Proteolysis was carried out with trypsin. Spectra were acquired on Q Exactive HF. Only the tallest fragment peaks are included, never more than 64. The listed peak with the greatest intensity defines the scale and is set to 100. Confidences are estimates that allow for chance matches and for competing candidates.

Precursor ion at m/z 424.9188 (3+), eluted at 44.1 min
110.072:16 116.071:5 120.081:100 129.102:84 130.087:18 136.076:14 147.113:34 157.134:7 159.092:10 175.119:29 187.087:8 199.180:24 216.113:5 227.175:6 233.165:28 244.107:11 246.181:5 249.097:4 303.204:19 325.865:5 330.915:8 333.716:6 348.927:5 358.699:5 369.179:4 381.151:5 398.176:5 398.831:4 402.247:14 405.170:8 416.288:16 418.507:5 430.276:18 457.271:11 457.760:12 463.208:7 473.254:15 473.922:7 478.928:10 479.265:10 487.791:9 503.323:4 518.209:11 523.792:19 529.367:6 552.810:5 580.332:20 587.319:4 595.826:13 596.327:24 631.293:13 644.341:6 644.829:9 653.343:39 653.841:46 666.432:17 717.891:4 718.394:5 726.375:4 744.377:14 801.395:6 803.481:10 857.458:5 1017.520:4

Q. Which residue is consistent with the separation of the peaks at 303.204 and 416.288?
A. A residue mass of 113.084, that of leucine or isoleucine (L/I), matches the observed gap of 113.084.

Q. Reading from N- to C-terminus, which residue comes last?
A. It is lysine (K).

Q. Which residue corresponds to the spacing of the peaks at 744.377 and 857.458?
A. The residue matching the gap of 113.081 is leucine or isoleucine (L/I), residue mass 113.084.

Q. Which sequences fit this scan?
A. {"ILDQHHIIGVK": "99%"}

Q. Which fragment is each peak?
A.
110.072 → imm H
129.102 → y1-18
130.087 → y1-17
147.113 → y1
199.180 → a2
227.175 → b2
246.181 → y2
303.204 → y3
333.716 → y6^2+
381.151 → int(DQH)
402.247 → y7^2+
416.288 → y4
457.760 → y8-17^2+
518.209 → int(DQHH)
523.792 → y9^2+
529.367 → y5
580.332 → y10^2+
666.432 → y6
726.375 → b6-18
744.377 → b6
803.481 → y7
857.458 → b7

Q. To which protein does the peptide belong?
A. Acetyltransferase (BATR1942_16980, A0ABM5M292), residues 39 to 49.

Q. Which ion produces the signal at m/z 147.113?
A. That's y1 at m/z 147.113, in other words the last residue (K), charge 1+.

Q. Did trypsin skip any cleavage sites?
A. No missed sites.

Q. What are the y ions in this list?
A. y1, y2, y3, y4, y5, y6, y7, y9 and y10.